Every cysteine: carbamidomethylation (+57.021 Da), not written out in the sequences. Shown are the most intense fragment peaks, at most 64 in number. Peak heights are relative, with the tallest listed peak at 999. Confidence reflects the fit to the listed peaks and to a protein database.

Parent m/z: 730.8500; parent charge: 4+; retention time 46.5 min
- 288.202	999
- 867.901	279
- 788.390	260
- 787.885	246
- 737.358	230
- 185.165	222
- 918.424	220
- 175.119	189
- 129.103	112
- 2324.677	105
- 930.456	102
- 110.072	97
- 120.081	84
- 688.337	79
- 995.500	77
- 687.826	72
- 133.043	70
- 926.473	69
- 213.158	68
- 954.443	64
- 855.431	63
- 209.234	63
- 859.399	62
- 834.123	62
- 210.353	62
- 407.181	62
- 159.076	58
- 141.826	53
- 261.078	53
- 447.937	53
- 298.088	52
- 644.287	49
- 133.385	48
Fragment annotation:
m/z 110.072: Imm-H
m/z 120.081: Imm-F
m/z 133.043: Imm-C(cam)
m/z 159.076: int GT
m/z 175.119: y1
m/z 185.165: a2
m/z 213.158: b2
m/z 288.202: y2
m/z 687.826: y11²⁺
m/z 737.358: y12²⁺
m/z 787.885: y13²⁺
m/z 788.390: y13²⁺ M+1
m/z 855.431: b8
m/z 859.399: y14-NH3²⁺
m/z 867.901: y14²⁺
m/z 918.424: y15²⁺
m/z 926.473: b9
m/z 930.456: y8
m/z 995.500: b10-H2O
Match: LVEAHGTFASATCTVCQRPFPGEDIR via the M+1 peak, probability 85%; or something unlisted, probability 15%
Elemental formula: C125H195N37O40S2 | Bonds covered: 11 of 25 | Organism: Homo sapiens | Residues the ladder does not order: L1-V2, E3-F8, S10-A11, C16-R18, P19-D24

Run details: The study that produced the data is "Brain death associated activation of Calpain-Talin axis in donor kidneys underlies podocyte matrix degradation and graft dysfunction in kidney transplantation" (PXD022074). The sample analysed here came from Homo sapiens. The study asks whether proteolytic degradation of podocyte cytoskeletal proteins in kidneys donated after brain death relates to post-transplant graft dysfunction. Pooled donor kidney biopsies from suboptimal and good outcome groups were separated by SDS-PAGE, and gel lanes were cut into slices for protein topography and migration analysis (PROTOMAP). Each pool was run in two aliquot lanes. Sample conditions: run type: fraction series; material: kidney cortex biopsy, pooled; fraction: gel slice 18. Proteins were digested with trypsin. The spectra were recorded on Q Exactive HF.